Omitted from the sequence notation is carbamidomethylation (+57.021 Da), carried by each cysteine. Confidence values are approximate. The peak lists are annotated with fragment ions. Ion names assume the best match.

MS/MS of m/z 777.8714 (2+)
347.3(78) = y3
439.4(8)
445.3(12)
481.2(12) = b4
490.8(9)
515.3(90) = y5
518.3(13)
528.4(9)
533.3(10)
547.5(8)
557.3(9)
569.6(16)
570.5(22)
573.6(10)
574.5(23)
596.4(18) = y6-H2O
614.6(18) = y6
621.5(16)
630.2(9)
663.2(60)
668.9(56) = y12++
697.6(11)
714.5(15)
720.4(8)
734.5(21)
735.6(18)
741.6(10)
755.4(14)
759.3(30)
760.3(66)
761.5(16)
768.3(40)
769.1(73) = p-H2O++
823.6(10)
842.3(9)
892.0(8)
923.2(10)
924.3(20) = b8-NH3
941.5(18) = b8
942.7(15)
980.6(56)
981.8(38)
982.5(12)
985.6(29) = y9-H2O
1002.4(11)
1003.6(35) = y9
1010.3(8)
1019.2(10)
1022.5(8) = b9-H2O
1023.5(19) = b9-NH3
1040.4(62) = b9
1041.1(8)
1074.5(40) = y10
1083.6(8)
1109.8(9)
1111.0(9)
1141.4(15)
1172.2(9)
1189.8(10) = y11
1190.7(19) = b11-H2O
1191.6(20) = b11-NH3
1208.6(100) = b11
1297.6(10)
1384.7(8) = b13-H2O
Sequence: FAFDACNDVPAPPK(+6.02) (prob. 99%)
Formula: C64[13C]6H101N17O21S; Calculated monoisotopic mass: 1553.7280 Da; Matched intensity: 50%; Backbone bonds with an ion: 7 of 13; Measured neutral mass: 1553.728 Da

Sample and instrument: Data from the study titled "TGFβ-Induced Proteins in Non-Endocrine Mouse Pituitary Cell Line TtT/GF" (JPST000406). The sample was prepared from Mus musculus. Recorded for this sample: strain: TtT/GF; material: cultured cells; silac mix: vehicle (light) and SB431542 TGFβ receptor I inhibitor (heavy); fraction: fraction 3. The digesting enzyme was trypsin. Measured on LTQ Orbitrap. Fragment m/z values are accurate only to about 0.5.